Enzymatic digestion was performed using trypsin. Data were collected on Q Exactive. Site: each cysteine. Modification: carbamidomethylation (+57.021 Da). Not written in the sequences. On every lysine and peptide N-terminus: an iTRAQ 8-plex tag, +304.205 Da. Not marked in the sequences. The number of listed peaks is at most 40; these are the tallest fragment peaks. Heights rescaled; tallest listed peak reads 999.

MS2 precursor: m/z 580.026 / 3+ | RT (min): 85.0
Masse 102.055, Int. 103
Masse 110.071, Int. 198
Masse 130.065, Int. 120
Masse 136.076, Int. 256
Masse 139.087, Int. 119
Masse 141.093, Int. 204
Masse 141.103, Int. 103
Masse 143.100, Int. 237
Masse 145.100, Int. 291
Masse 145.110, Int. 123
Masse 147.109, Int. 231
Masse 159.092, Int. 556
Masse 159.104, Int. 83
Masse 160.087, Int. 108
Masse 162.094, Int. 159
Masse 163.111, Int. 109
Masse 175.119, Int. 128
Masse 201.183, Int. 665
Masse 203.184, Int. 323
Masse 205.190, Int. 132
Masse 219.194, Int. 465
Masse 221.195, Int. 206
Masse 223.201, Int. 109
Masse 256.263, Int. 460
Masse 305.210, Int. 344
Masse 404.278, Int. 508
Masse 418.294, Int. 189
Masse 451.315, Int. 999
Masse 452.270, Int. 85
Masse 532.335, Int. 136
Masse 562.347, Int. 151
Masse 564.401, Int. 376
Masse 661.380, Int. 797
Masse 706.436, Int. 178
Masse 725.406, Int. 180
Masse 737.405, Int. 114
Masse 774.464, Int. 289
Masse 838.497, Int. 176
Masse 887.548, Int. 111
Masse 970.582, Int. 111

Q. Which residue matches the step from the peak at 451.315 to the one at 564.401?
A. The spacing comes out at 113.086. That corresponds to leucine or isoleucine (L/I), residue mass 113.084.

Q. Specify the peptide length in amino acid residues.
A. The peptide is 9 residues long.

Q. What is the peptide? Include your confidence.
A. VQEIITWLK (99%)

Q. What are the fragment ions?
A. imm. E 102.06, imm. W 159.09, whole tag 305.21, b1 404.28, y1 451.32, b2 532.34, y2 564.40, b3 661.38, b4 774.46, b5 887.55, b6-H2O 970.58

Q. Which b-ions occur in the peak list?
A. b1, b2, b3, b4 and b5.

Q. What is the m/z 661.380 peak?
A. m/z 661.380 corresponds to b3, i.e. the first 3 residues (VQE), charge 1+.

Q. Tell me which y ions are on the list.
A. y1 and y2.